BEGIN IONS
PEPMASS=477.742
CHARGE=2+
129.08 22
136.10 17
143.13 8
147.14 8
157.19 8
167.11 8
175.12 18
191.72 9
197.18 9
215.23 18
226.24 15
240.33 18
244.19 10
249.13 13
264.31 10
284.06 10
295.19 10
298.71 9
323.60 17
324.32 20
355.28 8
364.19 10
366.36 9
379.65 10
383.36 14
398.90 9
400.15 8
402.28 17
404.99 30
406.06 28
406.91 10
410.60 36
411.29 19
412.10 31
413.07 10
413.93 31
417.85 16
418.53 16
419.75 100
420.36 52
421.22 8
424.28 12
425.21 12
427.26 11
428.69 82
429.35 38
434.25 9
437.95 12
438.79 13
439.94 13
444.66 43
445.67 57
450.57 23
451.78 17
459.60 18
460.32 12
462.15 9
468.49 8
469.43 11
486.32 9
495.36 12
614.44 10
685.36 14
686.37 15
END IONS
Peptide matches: {"KVIS(+79.97)SANR": "tentative, 55%", "KVISS(+79.97)ANR": "tentative, 40%"}
Protein match: Large ribosomal subunit protein uL2 (RPL8, P62917); Location: 156-163; Protein's organism: Homo sapiens; Precursor neutral mass: 953.469 Da
Explained peaks (top candidate): prec-98^2+ 428.69, y7^2+ 413.93, b3-17 324.32, y1 175.12

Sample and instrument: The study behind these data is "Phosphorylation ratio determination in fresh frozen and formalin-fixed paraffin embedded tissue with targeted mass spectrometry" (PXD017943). Origin (species): Homo sapiens. Sample conditions: material: fresh frozen brain tissue; clinical group: normal brain. Run on Orbitrap Fusion Lumos. Fragments were measured at unit resolution, so match them within 0.5 m/z.